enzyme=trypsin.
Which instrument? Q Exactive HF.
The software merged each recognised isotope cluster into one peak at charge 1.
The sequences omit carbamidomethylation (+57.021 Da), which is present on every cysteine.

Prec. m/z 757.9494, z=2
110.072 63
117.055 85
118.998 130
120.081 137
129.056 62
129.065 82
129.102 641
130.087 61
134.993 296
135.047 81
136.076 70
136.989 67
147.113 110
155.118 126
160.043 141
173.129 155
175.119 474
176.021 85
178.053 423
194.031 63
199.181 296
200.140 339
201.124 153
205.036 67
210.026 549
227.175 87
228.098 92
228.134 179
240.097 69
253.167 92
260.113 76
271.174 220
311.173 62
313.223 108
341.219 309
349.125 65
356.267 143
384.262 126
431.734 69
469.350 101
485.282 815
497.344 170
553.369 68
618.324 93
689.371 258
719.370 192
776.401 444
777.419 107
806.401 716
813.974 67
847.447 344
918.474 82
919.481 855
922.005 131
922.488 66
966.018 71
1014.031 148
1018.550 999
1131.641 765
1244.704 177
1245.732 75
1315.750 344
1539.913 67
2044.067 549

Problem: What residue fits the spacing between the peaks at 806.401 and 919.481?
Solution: The gap amounts to 113.080; the matching residue is leucine or isoleucine (L/I) at residue mass 113.084.

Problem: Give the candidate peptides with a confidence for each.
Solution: AKAIIVLSTSGTTPR [99%]

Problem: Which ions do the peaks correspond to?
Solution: [(175.119, "y1"), (200.140, "b2"), (253.167, "b3-H2O"), (271.174, "b3"), (313.223, "internal KAI"), (356.267, "a4"), (384.262, "b4"), (469.350, "a5"), (497.344, "b5"), (618.324, "y6"), (719.370, "y7"), (806.401, "y8"), (919.481, "y9"), (1018.550, "y10"), (1131.641, "y11"), (1244.704, "y12"), (1315.750, "y13")]

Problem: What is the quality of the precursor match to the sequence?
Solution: Calculated m/z: 757.9487; error: +1.0 ppm.

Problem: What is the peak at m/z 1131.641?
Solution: For m/z 1131.641, the assignment is y11: the last 11 residues (IVLSTSGTTPR), charge 1+.

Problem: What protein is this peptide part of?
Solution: Pyruvate kinase 1 (CDC19, P00549, Saccharomyces cerevisiae), residues 395 to 409.